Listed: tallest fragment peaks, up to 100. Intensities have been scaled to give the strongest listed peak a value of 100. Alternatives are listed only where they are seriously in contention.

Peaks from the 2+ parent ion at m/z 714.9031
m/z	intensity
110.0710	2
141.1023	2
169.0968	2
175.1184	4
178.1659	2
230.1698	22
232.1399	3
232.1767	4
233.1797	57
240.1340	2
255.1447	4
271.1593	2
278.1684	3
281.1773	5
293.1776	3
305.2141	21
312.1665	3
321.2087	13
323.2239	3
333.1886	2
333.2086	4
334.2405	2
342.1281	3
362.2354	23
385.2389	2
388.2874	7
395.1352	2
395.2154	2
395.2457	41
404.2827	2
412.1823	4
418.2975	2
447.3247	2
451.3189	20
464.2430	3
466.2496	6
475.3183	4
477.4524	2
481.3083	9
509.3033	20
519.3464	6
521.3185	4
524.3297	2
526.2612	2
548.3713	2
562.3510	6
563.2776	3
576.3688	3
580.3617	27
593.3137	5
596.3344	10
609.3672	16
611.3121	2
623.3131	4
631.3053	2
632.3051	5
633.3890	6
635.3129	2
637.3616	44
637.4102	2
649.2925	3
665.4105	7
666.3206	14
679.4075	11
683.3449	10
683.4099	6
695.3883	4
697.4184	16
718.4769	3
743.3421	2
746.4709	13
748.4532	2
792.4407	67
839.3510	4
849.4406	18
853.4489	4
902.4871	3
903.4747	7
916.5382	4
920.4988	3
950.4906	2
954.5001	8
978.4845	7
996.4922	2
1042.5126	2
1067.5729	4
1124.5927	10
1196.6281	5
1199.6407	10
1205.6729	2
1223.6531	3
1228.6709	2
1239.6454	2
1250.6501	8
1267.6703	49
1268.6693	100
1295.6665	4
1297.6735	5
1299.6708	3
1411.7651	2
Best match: (tmtpro)-GFQPDEK(tmtpro)
Confidence: 0.99
Other possibilities: nothing close
Calculated mass: 1427.7906 Da
Mass error: +0.7 ppm
Bonds covered: 6 of 6
Protein: Ileal sodium/bile acid cotransporter (Slc10a2, P70172)
Protein's organism: Mus musculus
Fragment annotation:
- intact tag, 305.2141
- a1, 334.2405
- internal-PDE, 342.1281
- b1, 362.2354
- y1, 451.3189
- a2, 481.3083
- b2, 509.3033
- y2-18, 562.3510
- y2, 580.3617
- a3, 609.3672
- b3, 637.3616
- y3, 695.3883
- y4, 792.4407
- b5, 849.4406
- y5-18, 902.4871
- y5-17, 903.4747
- y5, 920.4988
- a6, 950.4906
- b6, 978.4845
- y6, 1067.5729

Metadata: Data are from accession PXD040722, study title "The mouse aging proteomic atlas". The sample was taken from Mus musculus. Experimental condition: strain: C57BL/6J; genotype: wild type; mixed in run: ages 6, 15, 24 and 30 months. The proteins were cleaved with trypsin. Instrument used: Orbitrap Fusion Lumos.